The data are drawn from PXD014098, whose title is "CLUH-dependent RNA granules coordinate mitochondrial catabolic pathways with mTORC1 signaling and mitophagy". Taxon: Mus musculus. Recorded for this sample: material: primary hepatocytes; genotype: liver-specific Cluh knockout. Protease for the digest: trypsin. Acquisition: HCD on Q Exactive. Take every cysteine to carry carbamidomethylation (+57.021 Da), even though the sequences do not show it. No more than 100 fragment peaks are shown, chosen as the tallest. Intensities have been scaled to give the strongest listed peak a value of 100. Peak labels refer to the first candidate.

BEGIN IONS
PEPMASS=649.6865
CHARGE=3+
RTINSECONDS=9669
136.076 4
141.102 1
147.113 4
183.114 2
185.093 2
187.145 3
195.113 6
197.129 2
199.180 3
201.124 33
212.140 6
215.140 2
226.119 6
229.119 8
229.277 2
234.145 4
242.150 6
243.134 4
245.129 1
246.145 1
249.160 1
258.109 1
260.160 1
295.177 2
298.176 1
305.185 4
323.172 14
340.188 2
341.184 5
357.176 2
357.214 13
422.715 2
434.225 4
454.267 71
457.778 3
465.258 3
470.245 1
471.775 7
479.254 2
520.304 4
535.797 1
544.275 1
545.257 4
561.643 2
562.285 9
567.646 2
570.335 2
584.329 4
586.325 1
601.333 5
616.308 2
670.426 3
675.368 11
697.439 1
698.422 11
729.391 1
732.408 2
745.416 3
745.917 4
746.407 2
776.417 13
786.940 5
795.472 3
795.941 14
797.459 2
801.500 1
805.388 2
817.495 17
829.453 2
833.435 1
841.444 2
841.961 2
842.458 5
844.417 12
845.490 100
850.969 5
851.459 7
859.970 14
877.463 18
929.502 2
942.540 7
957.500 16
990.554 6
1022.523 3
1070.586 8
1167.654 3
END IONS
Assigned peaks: 147.113: y1, 201.124: a2, 229.119: b2, 234.145: y2, 305.185: y3, 357.176: b3, 422.715: b7++, 434.225: y4, 470.245: b8-H2O++, 479.254: b8++, 535.797: b9++, 544.275: y5-H2O, 545.257: y5-NH3, 562.285: y5, 586.325: b10++, 675.368: y6, 745.416: y13++, 745.917: y13++ isotope, 776.417: y7, 786.940: y14-H2O++, 795.941: y14++, 844.417: b7, 850.969: y15-H2O++, 851.459: y15-NH3++, 859.970: y15++, 877.463: y8, 929.502: a8, 957.500: b8, 990.554: y9, 1070.586: b9
Top candidate: DLQTTRELLTTLQEASK (prob. 99%)
Modifications: none; Formula: C82H143N23O31; Calculated mass: 1946.0320 Da; Matched intensity: 37%; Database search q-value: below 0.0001; Source protein: Tetratricopeptide repeat protein 38 (Ttc38, A3KMP2); Residues: 341-357; Taxon: Mus musculus; Measured neutral mass: 1946.038 Da
Looks chimeric with: ILRDSIFPPQI (2+, m/z 649.88): 260.160: y2, 357.214: y3, 454.267: y4, 601.333: y5, 698.422: b6, 845.490: b7, 942.540: b8, 1167.654: b10